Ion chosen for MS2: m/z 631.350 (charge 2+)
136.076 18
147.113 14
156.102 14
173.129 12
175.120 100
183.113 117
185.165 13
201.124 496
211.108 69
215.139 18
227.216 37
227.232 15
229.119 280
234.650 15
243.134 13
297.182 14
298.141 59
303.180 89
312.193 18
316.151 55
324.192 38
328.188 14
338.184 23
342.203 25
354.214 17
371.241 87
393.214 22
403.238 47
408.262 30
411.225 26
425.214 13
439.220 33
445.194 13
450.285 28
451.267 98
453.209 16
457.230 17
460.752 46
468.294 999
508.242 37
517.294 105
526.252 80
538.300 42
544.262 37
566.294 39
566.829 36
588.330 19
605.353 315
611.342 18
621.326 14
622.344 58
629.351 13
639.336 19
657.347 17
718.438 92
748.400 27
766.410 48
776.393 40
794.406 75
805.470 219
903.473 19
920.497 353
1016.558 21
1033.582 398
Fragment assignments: y(1) +R (175.12), y(3) +PV (371.24), y(4) +P (468.29), y(5) +H (605.35), y(5) 2+ (303.18), y(6) +L (718.44), y(7) +S (805.47), y(7) 2+ (403.24), y(8) +D (920.50), y(8) 2+ (460.75), y(9) +L (1033.58), y(9) 2+ (517.29), y(10) 2+ +V (566.83), b(2) +EV (229.12), b(3) +L (342.20), b(4) +D (457.23), b(5) +S (544.26), b(6) +L (657.35), b(7) +H (794.41), y(3)-NH3 (354.21), y(4)-H2O (450.29), y(4)-NH3 (451.27), y(5)-NH3 (588.33), y(8)-NH3 (903.47), y(9)-NH3 (1016.56), b(2)-H2O (211.11), b(3)-H2O (324.19), b(4)-H2O (439.22), b(5)-H2O (526.25), b(6)-H2O (639.34), b(7)-H2O (776.39), a(2) (201.12), a(6) (629.35), a(7) (766.41), precursor-H2O 2+ (622.34), LDS-H2O internal (298.14), LDS internal (316.15), VLD internal (328.19), SLH internal (338.18), DSLH internal (453.21)
Top candidate: EVLDSLHPPVR (confidence 0.99)
Modifications: none
Formula: C56H92N16O17
Species: Danio rerio
Neutral mass: 1260.685 Da
Residues the ladder does not order: P9-V10

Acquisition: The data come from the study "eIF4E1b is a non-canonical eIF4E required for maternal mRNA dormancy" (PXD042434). Sample species: Danio rerio. Protease for the digest: trypsin. How were the ions fragmented? By HCD.